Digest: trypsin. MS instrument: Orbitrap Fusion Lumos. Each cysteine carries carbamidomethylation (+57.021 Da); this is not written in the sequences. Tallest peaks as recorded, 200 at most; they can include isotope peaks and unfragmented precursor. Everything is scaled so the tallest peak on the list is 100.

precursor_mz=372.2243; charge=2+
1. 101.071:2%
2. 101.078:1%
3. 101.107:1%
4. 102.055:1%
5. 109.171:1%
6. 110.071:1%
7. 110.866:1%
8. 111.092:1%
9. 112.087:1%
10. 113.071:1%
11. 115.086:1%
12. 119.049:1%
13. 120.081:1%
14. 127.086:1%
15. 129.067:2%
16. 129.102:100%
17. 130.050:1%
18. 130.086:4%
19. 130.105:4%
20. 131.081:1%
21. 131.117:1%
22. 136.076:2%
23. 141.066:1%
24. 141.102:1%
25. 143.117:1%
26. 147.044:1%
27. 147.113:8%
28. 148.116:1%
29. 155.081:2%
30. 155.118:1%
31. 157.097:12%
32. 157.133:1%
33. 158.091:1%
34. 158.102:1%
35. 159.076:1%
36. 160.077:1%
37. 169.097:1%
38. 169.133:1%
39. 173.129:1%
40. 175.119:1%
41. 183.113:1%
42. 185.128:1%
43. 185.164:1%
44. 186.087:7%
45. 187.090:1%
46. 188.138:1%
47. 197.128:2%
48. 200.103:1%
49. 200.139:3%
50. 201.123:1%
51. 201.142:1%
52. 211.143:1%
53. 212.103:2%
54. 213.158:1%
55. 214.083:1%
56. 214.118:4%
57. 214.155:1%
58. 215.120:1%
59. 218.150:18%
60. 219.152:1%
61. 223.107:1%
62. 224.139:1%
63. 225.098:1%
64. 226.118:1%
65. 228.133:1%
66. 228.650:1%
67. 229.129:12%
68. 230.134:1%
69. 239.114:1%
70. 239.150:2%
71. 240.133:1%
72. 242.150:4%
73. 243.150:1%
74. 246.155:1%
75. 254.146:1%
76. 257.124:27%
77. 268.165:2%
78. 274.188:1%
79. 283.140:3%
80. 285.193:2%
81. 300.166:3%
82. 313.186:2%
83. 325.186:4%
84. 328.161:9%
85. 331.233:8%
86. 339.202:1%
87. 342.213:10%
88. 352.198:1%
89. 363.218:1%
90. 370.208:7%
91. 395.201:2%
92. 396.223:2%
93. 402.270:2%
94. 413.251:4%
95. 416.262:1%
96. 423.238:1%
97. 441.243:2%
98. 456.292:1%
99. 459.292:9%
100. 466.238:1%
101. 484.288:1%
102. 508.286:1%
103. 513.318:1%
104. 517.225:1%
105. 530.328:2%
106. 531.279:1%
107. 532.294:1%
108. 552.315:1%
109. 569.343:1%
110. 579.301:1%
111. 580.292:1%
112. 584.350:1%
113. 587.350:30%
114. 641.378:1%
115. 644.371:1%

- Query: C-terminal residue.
  K, lysine.

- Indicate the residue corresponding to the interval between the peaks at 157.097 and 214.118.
  A gap of 57.021 fits glycine (G), residue mass 57.021.

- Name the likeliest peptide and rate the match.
  1. GVGAGAIAK | 99%

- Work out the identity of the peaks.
  101.071 int. GA-CO | 101.107 imm K | 129.067 int. GA | 129.102 a2 | 130.086 y1-NH3 | 130.105 a2 13C | 147.113 y1 | 148.116 y1 13C | 157.097 b2 | 157.133 int. AI-CO | 158.102 b2 13C | 185.128 int. AI | 186.087 int. GAG | 187.090 int. GAG 13C | 200.103 int. AGA | 200.139 y2-H2O | 201.123 y2-NH3 | 201.142 y2-H2O 13C | 214.118 b3 | 215.120 b3 13C | 218.150 y2 | 219.152 y2 13C | 228.133 int. VGA | 242.150 int. GAI | 243.150 int. GAI 13C | 257.124 int. GAGA | 313.186 int. AGAI | 331.233 y3 | 363.218 precursor-H2O^2 | 395.201 b6-H2O | 402.270 y4 | 459.292 y5 | 508.286 b7-H2O | 530.328 y6 | 587.350 y7

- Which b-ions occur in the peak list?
  b2 and b3.

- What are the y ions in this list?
  y1, y2, y3, y4, y5, y6 and y7.